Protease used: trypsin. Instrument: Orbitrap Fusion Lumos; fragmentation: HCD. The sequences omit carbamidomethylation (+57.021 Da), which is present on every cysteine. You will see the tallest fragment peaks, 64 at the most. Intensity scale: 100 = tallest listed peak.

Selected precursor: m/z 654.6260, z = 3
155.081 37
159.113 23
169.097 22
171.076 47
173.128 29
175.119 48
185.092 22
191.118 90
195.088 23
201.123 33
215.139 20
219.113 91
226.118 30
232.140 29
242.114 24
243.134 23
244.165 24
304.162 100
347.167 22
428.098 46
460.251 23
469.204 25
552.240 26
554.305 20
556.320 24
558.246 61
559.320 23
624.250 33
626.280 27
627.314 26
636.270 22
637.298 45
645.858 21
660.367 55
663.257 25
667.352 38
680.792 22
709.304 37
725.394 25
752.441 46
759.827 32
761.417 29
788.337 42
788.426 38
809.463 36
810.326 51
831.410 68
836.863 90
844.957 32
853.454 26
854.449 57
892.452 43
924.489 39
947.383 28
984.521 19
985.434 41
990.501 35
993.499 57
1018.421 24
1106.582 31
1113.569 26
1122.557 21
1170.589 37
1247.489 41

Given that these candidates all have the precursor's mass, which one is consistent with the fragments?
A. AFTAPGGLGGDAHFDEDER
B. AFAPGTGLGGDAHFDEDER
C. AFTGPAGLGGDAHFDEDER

AFAPGTGLGGDAHFDEDER, listed as B.

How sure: 99%
What each peak is: y1 = 175.12; y2 = 304.16; y5 = 663.26; y6 = 810.33; y7 = 947.38; y8 = 1018.42; y11 = 1247.49; y11++ = 624.25; y12++ = 680.79; y13++ = 709.30; y14++ = 759.83; y15++ = 788.34; y16++ = 836.86; y16+++ = 558.25; b2 = 219.11; a2 = 191.12; int APG = 226.12